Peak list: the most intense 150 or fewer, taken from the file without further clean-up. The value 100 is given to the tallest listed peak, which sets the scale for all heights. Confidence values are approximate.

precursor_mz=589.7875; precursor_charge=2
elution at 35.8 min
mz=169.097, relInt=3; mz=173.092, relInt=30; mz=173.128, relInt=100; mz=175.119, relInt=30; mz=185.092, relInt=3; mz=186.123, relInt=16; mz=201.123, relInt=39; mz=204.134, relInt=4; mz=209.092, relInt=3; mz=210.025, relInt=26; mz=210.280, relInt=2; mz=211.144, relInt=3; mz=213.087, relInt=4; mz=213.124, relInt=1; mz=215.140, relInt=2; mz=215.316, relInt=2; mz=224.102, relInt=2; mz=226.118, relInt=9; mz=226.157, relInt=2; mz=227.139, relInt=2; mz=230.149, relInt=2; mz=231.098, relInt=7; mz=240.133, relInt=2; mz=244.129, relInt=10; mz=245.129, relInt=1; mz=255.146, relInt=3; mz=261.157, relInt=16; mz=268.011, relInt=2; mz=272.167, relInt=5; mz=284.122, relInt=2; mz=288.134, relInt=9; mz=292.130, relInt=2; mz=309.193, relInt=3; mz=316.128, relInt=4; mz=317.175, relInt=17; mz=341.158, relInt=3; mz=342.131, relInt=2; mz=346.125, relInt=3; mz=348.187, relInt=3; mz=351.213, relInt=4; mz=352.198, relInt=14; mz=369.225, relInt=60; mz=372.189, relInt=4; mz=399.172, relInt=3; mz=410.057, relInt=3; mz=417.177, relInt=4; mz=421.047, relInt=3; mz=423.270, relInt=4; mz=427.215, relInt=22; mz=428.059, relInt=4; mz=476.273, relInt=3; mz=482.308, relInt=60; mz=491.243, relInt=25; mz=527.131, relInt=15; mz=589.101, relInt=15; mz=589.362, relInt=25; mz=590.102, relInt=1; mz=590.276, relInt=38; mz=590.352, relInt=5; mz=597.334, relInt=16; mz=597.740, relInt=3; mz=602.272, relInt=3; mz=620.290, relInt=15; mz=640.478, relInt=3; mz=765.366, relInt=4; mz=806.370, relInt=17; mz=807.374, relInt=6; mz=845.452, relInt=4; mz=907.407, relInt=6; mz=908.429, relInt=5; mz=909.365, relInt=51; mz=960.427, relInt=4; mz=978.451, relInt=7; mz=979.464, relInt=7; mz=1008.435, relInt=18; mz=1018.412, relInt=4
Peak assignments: a2+ at 173.128, b2+ at 201.123, y2-NH3+ at 244.129, y2+ at 261.157, y3-H2O+ at 372.189, int TWE at 417.177, y4+ at 491.243, y5-H2O+ at 602.272, y5+ at 620.290, y6+ at 806.370, y6+ M+1 at 807.374, y7+ at 907.407, y8-H2O+ at 960.427, y8+ at 978.451
Potential peptides:
- SLATWETENK (prob. 0.99)
Modified residues: none
Calculated monoisotopic mass: 1177.5615 Da
Share of listed intensity explained: 30%
Residues the ladder does not order: S1-L2, T7-E8, N9-K10

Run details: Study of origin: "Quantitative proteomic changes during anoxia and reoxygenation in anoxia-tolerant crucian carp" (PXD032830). The study asks how the proteome of the anoxia-tolerant crucian carp responds to anoxia and reoxygenation. Brain, heart and liver from fish kept in normoxia, five days of anoxia, or five days of anoxia plus one day of reoxygenation (six fish per group) were analysed by label-free proteomics. The sample: organism: Carassius carassius. The protease here was trypsin. Source instrument: Q Exactive.